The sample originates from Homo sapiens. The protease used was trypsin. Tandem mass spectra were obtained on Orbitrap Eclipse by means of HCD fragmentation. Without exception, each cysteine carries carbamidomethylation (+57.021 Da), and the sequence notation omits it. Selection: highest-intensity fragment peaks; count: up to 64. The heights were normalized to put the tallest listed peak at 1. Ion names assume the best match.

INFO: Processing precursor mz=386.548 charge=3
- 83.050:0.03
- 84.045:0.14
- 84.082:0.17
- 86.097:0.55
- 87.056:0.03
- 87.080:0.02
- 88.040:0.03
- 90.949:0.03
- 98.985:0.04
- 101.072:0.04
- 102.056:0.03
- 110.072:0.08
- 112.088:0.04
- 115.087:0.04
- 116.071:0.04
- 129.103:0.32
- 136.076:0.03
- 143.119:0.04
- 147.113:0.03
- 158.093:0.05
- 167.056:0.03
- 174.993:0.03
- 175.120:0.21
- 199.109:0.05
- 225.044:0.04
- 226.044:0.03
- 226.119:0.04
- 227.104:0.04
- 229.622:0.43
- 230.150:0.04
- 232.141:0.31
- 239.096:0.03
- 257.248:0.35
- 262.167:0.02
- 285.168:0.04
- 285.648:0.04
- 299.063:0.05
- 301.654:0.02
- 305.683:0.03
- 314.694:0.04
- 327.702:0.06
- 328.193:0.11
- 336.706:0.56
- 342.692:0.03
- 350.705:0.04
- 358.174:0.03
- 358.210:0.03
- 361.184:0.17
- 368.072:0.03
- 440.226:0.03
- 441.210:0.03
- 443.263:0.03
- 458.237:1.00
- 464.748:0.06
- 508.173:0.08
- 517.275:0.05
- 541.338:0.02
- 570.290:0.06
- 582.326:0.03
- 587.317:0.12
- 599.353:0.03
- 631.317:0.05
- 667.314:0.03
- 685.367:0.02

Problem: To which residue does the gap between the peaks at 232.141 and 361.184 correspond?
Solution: The distance between the peaks is 129.043, which fits the residue mass of glutamate (E), 129.043.

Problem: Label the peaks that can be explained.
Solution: {"y1 +R": 175.120, "y2 +G": 232.141, "y3 +E": 361.184, "y4 +P": 458.237, "y4^2": 229.622, "y6 +NI": 685.367, "y8^2 +KD": 464.748, "b2 +TK": 230.150, "b5 +KDN": 587.317, "b6^2 +I": 350.705, "y1-NH3": 158.093, "y4-H2O": 440.226, "y4-NH3": 441.210, "b5-NH3": 570.290, "b5-NH3^2": 285.648, "int. PE-CO": 199.109, "int. PE": 227.104, "int. KDN": 358.174, "imm E-H2O": 84.045, "imm K-NH3": 84.082, "imm L/I": 86.097, "imm N": 87.056, "imm D": 88.040, "imm E": 102.056, "imm R-NH3": 112.088}

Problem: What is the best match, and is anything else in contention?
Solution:
- TKKDNIPEGR [almost certain]

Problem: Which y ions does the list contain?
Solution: y1, y2, y3, y4, y6 and y8.

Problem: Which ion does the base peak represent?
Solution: That's y4 at m/z 458.237, in other words the last 4 residues (PEGR), charge 1+.

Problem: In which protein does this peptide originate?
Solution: Complement C3 (C3, Q2UVX4, Bos taurus), residues 424 to 433.